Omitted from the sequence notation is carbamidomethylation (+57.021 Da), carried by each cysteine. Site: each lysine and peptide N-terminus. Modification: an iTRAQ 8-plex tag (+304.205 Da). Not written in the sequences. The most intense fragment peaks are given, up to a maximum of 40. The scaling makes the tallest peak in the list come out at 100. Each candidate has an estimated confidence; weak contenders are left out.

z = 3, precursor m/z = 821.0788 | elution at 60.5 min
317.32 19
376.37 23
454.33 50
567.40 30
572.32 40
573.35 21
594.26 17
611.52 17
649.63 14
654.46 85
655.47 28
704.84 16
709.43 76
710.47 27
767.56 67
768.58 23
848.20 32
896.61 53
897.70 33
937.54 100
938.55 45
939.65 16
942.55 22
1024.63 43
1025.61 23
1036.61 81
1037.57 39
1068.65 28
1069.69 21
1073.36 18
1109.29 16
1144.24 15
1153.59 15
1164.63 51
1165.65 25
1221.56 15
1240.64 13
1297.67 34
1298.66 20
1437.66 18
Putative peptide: AW[Dioxidation]DVEVQGSEQELSLHAAR - 90%
Mods: dioxidation on W2
Chemical formula: C98[13C]7H165N30[15N]O37
Mass error: -1.7 ppm
Share of listed intensity explained: 87%
Bond coverage: 16 of 18
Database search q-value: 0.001
From protein: Aldehyde dehydrogenase family 16 member A1 (Aldh16a1, Q3T1L0)
Position in protein: 774-792
Measured neutral mass: 2460.215 Da
Residues whose order the peaks leave open: V4-E5
Assigned peaks: 317.32: y3; 454.33: y4; 567.40: y5; 654.46: y6; 767.56: y7; 896.61: y8; 1024.63: y9; 1153.59: y10; 1240.64: y11; 1297.67: y12; 649.63: y12 2+; 376.37: b1; 594.26: b2; 709.43: b3; 937.54: b5; 1036.61: b6; 1164.63: b7; 1221.56: b8; 611.52: b8 2+; 1437.66: b10; 848.20: b12 2+; 1073.36: b16 2+; 1144.24: b18 2+; 655.47: y6 13C; 710.47: b3 13C; 768.58: y7 13C; 897.70: y8 13C; 938.55: b5 13C; 1025.61: y9 13C; 1037.57: b6 13C; 1165.65: b7 13C; 1298.66: y12 13C

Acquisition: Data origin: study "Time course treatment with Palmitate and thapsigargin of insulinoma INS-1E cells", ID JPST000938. The sample was taken from Rattus rattus. Recorded for this sample: material: INS-1E insulinoma cells; strain: INS-1E. Proteins were digested with trypsin. MS/MS on LTQ Orbitrap Velos, fragmentation by CID. The fragment scans are low resolution (about ±0.5 m/z).